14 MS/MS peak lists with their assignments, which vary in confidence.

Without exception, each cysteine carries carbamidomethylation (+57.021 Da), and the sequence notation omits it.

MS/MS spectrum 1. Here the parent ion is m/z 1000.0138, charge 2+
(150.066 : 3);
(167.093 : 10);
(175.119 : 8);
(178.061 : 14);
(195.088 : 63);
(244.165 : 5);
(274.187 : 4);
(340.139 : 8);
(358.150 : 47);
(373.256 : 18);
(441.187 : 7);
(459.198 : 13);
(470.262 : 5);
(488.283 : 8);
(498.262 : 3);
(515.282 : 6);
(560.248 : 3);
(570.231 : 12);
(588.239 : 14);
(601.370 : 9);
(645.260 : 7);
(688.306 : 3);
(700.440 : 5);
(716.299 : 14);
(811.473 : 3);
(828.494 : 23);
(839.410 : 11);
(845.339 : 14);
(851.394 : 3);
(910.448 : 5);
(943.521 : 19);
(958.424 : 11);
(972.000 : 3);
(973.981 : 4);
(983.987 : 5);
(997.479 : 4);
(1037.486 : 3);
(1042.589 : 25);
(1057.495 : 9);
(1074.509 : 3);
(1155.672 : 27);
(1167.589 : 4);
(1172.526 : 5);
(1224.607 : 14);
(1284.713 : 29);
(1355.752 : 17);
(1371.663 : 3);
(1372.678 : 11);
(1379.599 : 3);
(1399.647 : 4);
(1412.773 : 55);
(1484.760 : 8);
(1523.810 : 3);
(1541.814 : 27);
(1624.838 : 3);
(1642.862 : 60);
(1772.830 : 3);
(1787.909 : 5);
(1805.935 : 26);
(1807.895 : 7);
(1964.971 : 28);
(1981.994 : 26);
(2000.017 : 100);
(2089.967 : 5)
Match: SLTNVLFGGISAPTTTEYK, 90%
Share of listed intensity explained: 6% | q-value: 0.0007
Fragment matches:
  515.282 b5
  839.410 y7
  910.448 y8
  997.479 y9
  1167.589 y11
  1224.607 y12
  1371.663 y13
  1484.760 y14

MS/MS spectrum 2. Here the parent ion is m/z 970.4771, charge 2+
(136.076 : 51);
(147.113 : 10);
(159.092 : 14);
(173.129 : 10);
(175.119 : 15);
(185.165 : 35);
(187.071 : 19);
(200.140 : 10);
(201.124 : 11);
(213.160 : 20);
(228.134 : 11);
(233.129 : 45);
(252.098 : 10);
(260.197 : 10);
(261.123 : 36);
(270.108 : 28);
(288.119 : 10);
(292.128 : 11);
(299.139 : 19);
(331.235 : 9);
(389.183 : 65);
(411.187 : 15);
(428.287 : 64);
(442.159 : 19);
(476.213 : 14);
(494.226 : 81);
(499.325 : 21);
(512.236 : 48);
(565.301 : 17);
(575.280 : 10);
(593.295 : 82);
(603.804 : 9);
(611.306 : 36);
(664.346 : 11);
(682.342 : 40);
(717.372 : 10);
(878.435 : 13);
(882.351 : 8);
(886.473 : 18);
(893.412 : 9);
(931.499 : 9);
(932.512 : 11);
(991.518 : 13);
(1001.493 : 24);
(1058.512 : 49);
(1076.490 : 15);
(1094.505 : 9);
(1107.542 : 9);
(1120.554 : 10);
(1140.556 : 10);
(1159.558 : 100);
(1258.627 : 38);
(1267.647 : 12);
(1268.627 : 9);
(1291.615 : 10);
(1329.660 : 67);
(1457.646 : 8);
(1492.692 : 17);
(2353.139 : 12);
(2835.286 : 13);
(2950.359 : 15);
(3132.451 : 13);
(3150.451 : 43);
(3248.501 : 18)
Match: (pyro)-QLGETVAVTGDGTNDAPALK, 90%
Share of listed intensity explained: 53% | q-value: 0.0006
Fragment matches:
  147.113 y1
  173.129 internal TV-CO
  187.071 internal GE
  201.124 internal TV
  260.197 y2
  270.108 internal GET-H2O
  288.119 internal GET
  331.235 y3
  411.187 b4
  428.287 y4
  494.226 b5-H2O
  499.325 y5
  512.236 b5
  593.295 b6-H2O
  611.306 b6
  682.342 b7
  886.473 y9
  1001.493 y10
  1058.512 y11
  1094.505 b12-NH3
  1159.558 y12
  1258.627 y13
  1329.660 y14

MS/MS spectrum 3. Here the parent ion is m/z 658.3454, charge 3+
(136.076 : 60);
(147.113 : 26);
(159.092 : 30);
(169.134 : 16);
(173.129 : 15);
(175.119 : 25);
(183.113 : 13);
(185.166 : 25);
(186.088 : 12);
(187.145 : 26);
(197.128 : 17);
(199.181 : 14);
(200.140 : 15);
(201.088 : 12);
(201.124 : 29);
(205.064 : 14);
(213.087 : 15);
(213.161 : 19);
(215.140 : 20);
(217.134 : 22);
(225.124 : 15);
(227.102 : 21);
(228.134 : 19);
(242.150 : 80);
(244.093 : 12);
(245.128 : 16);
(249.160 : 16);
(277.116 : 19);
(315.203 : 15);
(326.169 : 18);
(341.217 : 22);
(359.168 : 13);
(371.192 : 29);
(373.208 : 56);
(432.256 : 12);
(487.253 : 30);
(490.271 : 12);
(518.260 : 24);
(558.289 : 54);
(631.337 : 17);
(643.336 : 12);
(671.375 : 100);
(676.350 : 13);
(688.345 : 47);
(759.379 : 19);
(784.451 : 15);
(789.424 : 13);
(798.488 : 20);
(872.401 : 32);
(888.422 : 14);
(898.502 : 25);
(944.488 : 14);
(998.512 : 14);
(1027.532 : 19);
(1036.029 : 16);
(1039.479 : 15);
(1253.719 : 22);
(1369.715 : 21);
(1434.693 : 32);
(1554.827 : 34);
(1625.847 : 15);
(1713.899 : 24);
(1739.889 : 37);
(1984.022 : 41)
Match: IQEFLANEENILANPEK isolated at M+1, 90%
Share of listed intensity explained: 33%
Fragment matches:
  147.113 y1
  225.124 b2-NH3
  242.150 b2
  341.217 internal NIL
  371.192 b3
  373.208 y3
  487.253 y4
  518.260 b4
  558.289 y5
  631.337 b5
  671.375 y6
  784.451 y7
  898.502 y8
  1027.532 y9

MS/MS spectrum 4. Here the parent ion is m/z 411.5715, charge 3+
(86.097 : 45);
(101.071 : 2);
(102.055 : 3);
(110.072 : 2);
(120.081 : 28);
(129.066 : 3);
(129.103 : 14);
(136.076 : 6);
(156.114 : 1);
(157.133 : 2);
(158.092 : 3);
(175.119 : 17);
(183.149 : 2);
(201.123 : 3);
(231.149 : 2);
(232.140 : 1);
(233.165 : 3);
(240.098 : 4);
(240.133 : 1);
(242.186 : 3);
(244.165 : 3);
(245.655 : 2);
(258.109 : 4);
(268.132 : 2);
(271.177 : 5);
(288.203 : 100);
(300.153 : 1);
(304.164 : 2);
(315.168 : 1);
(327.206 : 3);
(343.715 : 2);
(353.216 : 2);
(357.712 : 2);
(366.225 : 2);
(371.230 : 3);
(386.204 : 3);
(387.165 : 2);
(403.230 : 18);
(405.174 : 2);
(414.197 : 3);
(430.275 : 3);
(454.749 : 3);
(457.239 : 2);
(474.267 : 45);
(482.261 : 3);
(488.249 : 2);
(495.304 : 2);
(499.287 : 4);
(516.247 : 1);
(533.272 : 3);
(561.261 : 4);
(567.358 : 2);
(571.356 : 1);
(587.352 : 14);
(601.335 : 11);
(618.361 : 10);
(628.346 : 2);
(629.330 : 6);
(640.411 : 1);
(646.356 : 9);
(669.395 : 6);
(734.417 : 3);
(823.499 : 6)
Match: LKEQFLADLR, 98%
Share of listed intensity explained: 77% | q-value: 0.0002
Fragment matches:
  86.097 immonium L/I
  101.071 immonium Q
  102.055 immonium E
  120.081 immonium F
  158.092 y1-NH3
  175.119 y1
  240.098 internal EQ-H2O
  242.186 b2
  258.109 internal EQ
  271.177 y2-NH3
  288.203 y2
  300.153 internal LAD
  315.168 b5-NH3++
  353.216 b3-H2O
  371.230 b3
  386.204 y3-NH3
  387.165 internal EQF-H2O
  403.230 y3
  405.174 internal EQF
  457.239 y4-NH3
  474.267 y4
  482.261 b4-NH3
  499.287 b4
  533.272 internal KEQF
  587.352 y5
  618.361 a5
  628.346 b5-H2O
  629.330 b5-NH3
  646.356 b5
  734.417 y6

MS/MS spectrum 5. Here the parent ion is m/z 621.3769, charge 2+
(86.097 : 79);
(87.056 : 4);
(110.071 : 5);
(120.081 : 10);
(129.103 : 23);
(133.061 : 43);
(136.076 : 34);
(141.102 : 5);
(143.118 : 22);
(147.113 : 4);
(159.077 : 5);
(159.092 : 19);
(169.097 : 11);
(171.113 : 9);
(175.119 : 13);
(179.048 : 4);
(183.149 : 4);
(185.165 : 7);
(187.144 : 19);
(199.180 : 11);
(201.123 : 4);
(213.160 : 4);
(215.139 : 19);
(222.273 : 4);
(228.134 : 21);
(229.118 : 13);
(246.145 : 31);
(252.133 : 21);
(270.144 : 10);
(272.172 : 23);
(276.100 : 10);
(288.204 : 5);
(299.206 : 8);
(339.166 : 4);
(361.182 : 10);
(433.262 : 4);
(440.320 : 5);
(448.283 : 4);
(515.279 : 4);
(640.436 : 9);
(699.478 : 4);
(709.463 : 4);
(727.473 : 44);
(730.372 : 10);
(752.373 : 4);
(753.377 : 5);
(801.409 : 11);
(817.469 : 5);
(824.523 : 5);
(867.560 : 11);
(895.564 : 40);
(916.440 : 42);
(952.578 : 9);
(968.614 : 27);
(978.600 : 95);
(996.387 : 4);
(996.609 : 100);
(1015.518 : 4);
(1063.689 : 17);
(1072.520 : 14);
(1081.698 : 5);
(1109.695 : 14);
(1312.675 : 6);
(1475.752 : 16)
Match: unidentified

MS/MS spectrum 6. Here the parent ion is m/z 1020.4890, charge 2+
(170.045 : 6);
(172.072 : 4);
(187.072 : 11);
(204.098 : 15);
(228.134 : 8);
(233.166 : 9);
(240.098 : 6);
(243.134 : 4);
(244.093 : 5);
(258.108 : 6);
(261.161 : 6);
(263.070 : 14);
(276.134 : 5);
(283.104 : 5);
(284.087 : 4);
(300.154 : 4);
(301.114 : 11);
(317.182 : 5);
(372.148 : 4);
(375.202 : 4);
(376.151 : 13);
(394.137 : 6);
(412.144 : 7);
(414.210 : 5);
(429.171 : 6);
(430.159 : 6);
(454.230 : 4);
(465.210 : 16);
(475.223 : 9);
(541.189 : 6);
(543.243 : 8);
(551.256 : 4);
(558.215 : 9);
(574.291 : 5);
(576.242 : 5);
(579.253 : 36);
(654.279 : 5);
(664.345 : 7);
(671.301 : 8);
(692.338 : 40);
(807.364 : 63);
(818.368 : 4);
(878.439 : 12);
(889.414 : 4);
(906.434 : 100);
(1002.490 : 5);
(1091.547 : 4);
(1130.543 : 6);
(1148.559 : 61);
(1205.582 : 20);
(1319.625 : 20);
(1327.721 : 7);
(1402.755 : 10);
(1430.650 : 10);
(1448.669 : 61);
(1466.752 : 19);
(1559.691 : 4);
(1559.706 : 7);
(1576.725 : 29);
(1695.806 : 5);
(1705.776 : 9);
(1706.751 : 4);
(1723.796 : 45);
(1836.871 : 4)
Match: unidentified

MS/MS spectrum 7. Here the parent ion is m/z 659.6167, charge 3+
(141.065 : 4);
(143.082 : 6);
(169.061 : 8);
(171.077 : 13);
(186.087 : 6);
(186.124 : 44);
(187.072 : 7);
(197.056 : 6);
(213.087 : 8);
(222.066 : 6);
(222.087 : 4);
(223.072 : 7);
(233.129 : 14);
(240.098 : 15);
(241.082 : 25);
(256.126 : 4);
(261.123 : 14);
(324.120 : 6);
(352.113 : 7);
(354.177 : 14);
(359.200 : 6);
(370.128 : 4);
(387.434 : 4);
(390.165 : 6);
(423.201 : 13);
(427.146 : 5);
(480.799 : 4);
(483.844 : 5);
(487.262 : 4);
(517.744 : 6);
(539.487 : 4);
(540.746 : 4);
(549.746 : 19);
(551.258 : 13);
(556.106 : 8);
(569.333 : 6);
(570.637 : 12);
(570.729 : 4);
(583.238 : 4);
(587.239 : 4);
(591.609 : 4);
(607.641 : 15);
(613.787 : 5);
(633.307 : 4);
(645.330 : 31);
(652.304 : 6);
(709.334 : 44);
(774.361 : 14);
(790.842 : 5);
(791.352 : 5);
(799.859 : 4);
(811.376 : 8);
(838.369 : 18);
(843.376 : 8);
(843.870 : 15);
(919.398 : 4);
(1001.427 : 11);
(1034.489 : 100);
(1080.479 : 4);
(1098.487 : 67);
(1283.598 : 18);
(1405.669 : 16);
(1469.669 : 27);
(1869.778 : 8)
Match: unidentified

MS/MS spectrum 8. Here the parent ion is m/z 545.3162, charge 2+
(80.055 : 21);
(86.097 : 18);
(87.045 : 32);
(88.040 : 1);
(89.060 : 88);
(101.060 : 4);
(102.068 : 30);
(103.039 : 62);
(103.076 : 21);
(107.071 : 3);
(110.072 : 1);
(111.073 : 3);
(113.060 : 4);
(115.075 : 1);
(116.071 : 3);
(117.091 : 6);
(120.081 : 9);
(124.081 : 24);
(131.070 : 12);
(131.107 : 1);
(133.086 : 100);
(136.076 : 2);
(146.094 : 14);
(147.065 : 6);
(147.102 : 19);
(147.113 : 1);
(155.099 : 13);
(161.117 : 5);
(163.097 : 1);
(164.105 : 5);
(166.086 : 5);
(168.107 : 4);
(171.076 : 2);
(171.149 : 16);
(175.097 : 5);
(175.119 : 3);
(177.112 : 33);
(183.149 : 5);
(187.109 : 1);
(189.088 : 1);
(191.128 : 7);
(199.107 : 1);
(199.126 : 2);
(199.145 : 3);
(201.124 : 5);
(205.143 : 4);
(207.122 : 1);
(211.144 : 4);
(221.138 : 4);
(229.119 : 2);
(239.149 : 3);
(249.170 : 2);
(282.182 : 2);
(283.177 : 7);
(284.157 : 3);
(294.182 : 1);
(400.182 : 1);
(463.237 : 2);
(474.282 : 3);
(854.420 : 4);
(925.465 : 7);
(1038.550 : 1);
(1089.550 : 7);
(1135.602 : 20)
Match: not identified

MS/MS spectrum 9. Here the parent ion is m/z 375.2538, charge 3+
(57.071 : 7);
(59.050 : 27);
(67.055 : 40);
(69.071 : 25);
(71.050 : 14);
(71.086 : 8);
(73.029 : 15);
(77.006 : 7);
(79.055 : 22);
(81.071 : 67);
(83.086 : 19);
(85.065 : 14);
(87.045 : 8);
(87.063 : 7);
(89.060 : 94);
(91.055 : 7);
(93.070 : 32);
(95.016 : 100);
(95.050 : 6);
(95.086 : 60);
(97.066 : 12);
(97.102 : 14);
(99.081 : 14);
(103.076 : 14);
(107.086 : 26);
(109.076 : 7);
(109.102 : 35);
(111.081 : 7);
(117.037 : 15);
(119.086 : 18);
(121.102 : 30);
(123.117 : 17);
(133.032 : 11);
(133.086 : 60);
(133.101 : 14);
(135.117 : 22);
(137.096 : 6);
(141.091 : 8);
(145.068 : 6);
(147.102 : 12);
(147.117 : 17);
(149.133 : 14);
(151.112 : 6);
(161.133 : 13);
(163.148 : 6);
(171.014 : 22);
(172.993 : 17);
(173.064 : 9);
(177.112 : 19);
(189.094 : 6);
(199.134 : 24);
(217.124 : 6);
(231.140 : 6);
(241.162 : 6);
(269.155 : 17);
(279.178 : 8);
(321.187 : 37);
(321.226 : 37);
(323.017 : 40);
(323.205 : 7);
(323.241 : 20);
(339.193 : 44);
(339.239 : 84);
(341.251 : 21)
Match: unassigned

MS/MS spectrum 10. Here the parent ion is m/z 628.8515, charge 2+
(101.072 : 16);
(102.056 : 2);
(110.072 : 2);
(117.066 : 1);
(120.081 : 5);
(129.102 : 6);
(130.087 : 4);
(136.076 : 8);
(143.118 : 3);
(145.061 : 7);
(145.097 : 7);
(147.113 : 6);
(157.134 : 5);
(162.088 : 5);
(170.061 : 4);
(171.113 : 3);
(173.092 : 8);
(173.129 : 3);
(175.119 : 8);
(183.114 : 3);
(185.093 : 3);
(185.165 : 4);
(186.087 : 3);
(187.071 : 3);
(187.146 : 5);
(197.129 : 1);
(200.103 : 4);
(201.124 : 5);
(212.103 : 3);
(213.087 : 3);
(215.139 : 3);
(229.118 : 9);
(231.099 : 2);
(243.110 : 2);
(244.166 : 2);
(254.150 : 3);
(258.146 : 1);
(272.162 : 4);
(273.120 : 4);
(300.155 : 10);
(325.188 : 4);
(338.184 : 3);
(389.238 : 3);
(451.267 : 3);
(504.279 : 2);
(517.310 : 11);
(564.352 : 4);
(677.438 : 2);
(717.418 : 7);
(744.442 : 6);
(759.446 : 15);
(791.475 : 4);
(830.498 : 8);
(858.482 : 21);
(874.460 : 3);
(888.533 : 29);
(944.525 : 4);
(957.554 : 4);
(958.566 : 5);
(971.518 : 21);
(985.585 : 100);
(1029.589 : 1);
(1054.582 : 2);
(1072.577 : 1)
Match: none found

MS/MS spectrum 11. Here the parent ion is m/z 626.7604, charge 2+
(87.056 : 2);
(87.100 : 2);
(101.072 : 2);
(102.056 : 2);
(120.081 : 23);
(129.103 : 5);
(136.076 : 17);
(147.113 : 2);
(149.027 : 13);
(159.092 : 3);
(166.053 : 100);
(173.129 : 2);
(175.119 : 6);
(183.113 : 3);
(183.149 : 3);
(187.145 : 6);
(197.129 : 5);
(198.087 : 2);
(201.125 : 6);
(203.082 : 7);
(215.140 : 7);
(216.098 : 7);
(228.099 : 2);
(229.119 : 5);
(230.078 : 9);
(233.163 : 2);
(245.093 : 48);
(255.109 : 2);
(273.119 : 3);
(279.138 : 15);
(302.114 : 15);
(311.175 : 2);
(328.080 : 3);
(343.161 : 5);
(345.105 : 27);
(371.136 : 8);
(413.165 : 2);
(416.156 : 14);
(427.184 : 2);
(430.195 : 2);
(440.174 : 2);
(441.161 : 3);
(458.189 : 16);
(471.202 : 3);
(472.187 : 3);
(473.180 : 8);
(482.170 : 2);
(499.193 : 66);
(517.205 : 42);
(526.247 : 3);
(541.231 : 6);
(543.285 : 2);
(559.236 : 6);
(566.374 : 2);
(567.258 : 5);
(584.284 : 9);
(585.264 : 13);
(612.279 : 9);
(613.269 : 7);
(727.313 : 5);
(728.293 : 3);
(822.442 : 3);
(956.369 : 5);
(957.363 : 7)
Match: not identified

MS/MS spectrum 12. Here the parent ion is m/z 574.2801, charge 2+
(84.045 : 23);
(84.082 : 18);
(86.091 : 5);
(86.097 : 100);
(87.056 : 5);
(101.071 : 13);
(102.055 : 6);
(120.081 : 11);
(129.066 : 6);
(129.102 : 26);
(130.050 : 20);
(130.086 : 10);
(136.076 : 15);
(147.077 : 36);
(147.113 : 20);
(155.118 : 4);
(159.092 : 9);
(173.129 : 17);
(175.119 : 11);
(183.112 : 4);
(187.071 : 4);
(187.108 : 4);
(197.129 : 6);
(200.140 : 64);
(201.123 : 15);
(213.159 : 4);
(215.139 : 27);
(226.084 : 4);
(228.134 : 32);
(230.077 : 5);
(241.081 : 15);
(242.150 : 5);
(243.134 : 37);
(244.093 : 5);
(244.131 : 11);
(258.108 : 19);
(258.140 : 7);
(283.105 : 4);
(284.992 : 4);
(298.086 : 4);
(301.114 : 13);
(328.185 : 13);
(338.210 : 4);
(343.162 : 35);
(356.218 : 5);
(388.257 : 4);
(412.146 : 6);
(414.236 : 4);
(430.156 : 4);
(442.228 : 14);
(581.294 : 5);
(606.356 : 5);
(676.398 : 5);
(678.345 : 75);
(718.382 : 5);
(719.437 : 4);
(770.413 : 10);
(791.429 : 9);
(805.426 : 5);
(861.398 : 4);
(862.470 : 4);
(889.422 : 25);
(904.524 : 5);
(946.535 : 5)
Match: no confident match

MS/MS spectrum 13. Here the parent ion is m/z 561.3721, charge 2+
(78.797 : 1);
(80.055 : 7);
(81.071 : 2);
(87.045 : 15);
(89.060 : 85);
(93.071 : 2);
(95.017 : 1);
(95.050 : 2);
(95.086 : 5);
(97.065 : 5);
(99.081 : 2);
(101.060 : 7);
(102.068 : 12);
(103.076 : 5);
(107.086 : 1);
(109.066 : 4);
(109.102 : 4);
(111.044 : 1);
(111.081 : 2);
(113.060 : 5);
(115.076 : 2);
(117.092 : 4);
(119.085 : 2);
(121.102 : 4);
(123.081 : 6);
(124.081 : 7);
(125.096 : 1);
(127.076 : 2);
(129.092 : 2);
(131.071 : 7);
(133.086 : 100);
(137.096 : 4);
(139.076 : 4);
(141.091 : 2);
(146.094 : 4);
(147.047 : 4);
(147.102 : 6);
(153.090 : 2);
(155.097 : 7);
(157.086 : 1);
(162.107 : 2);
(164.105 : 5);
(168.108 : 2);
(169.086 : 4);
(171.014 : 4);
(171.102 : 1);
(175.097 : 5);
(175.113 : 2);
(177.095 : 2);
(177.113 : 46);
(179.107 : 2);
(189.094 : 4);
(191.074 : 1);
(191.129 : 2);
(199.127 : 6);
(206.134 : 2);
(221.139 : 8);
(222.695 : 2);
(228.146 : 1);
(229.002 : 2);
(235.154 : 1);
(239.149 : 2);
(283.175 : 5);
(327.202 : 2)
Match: unidentified

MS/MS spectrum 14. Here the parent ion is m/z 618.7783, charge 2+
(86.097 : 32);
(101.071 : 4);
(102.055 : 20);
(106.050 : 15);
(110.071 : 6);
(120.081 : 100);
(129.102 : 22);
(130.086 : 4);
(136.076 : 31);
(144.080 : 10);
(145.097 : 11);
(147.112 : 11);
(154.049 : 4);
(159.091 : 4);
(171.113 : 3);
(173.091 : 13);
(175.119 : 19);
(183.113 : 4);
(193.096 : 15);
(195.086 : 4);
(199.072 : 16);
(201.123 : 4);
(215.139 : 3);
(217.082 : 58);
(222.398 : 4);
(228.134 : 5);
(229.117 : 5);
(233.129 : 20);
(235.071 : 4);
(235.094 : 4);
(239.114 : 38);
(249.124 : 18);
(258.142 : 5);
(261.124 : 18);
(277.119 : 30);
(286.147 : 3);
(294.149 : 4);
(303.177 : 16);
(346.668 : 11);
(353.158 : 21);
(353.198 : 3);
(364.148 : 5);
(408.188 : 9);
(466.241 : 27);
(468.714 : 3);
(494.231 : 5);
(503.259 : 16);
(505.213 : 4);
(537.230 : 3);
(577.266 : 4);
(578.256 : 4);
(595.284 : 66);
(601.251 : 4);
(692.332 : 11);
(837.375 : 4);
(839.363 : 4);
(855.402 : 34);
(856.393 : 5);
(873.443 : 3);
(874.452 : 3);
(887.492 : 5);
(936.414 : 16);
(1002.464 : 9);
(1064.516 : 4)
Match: not identified

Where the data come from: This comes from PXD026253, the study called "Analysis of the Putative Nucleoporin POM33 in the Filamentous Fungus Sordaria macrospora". Sample source (organism): Sordaria macrospora. The study asks which proteins interact with the putative nucleoporin POM33 in Sordaria macrospora, and whether it anchors the STRIPAK complex. TagRFP-T pulldowns from a POM33-TagRFP-T complemented deletion strain were compared with a free TagRFP-T control strain, with three biological replicates in two independent experiments, followed by label-free quantification. enzyme=trypsin. Measured on Q Exactive HF. Processing: isotope clusters collapsed and converted to charge 1; other peaks left as measured.